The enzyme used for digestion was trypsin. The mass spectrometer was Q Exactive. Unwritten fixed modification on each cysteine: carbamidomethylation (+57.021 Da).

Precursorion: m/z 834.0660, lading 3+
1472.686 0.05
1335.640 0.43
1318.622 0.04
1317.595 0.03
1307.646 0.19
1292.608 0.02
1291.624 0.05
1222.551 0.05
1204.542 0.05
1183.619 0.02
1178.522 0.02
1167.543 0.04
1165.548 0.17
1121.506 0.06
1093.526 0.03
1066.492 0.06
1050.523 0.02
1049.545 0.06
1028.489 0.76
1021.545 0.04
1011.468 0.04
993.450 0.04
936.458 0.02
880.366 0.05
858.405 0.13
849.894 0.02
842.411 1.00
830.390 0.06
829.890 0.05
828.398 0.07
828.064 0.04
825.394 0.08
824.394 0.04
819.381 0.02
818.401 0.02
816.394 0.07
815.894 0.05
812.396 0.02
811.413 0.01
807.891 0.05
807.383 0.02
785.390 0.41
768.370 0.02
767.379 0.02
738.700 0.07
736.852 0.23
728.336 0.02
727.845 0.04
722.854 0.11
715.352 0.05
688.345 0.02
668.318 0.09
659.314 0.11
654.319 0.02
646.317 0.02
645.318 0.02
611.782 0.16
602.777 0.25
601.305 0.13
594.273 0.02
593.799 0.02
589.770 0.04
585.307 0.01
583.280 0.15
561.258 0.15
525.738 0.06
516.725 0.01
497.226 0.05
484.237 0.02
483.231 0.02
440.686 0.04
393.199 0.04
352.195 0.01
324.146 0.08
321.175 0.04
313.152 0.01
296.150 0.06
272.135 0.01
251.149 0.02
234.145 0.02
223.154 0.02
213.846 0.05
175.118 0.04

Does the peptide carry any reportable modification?
No, there is none to report.

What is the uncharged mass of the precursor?
M = (m/z − 1.00728) × 3 = 2499.176 Da.

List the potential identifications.
  GNDHGRNEIGATLHWGPSPSQNR [99%]

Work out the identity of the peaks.
175.12: y1
601.31: y5
785.39: y7
393.20: y7++
842.41: y8
1028.49: y9
1165.55: y10
583.28: y10++
738.70: y20+++
880.37: b8
440.69: b8++
993.45: b9
497.23: b9++
525.74: b10++
1121.51: b11
561.26: b11++
1222.55: b12
611.78: b12++
1335.64: b13
668.32: b13++
1472.69: b14
736.85: b14++
829.89: b15++
858.41: b16++
272.14: y2-NH3
767.38: y7-H2O
768.37: y7-NH3
824.39: y8-H2O
1011.47: y9-NH3
1204.54: b12-H2O
602.78: b12-H2O++
1318.62: b13-NH3
659.31: b13-H2O++
727.85: b14-H2O++
728.34: b14-NH3++
849.89: b16-NH3++
1307.65: a13
828.06: precursor-H2O+++
828.40: precursor-NH3+++
223.15: int(LH-CO)
251.15: int(LH)
296.15: int(HW-CO)
313.15: int(PSQ)
324.15: int(HW)
352.20: int(TLH)
830.39: b15++ isotope